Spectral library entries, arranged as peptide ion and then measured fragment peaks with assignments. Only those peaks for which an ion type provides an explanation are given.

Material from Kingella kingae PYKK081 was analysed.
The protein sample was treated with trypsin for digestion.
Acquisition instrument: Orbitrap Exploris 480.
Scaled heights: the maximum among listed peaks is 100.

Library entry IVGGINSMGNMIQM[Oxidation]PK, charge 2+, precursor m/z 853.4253
129.102 69 y1-H2O
130.086 16 y1-NH3
147.113 38 y1
185.165 100 a2
213.160 49 b2
214.120 21 internal-VGG
228.135 46 internal-GGI
244.165 59 y2
299.209 44 a4
327.202 57 b4
391.203 20 y3
519.251 36 y4
870.454 83 y8-CH4SO
934.454 83 y8
1065.489 28 y9
1088.532 25 y10-CH4SO
1152.534 26 y10
1266.567 54 y11
Probability correct: 98%

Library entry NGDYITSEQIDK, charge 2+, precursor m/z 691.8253
129.102 12 y1-H2O
130.087 9 y1-NH3
136.076 33 Y immonium
144.077 5 a2
147.113 15 y1
155.046 6 b2-NH3
172.072 52 b2
187.144 15 internal-IT-CO
197.130 2 internal-IT-H2O
215.140 6 internal-IT
251.105 4 internal-DY-CO
262.140 17 y2
269.089 8 b3-H2O
270.073 9 b3-NH3
279.100 3 internal-DY
287.099 60 b3
336.120 5 internal-GDY
345.142 9 internal-SEQ
375.224 10 y3
422.164 6 a4
433.139 6 b4-NH3
446.189 13 internal-TSEQ
450.160 16 b4
485.273 3 y4-H2O
486.257 4 y4-NH3
503.282 9 y4
719.362 23 y6
802.391 4 y7-H2O
820.406 100 y7
916.466 4 y8-NH3
933.490 40 y8
1096.554 26 y9
1211.591 5 y10
1268.601 3 y11
Probability correct: 99%

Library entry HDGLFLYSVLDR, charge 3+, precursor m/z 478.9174
120.081 25 F immonium
136.076 100 Y immonium
158.092 3 y1-NH3
159.113 13 internal-SV-CO
175.119 38 y1
187.108 6 internal-SV
253.094 14 b2
273.119 7 y2-NH3
290.147 7 y2
310.115 9 b3
386.205 8 y3-NH3
395.206 13 a4
403.230 43 y3
423.198 38 b4
502.302 27 y4
542.271 15 a5
570.267 60 b5
589.331 82 y5
655.358 15 a6
683.351 36 b6
734.384 4 y6-H2O
752.395 40 y6
Probability correct: 99%

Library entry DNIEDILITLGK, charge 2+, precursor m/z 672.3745
129.102 4 y1-H2O
147.113 3 y1
186.124 4 y2-H2O
187.108 3 y2-NH3
187.144 3 internal-IT-CO
199.181 2 internal-IL-CO
201.123 2 internal-DI-CO
202.083 11 a2
204.135 17 y2
212.066 12 b2-H2O
213.051 10 b2-NH3
215.139 6 internal-IT
227.177 3 internal-IL
229.119 3 internal-DI
230.077 100 b2
243.135 3 internal-IE
245.078 3 internal-ED
310.213 3 internal-LIT-H2O
315.168 4 a3
317.218 13 y3
326.136 5 b3-NH3
328.225 4 internal-LIT
340.152 2 internal-IED-H2O
342.202 9 internal-DIL
343.161 12 b3
357.178 2 internal-NIE
358.161 16 internal-IED
418.266 40 y4
455.179 4 b4-NH3
455.287 3 internal-DILI
471.245 12 internal-IEDI
531.350 18 y5
570.205 4 b5-NH3
587.235 3 b5
644.434 20 y6
683.291 3 b6-NH3
757.519 10 y7
796.367 2 b7-NH3
872.543 29 y8
983.585 8 y9-H2O
1001.589 42 y9
1114.676 9 y10
Probability correct: 99%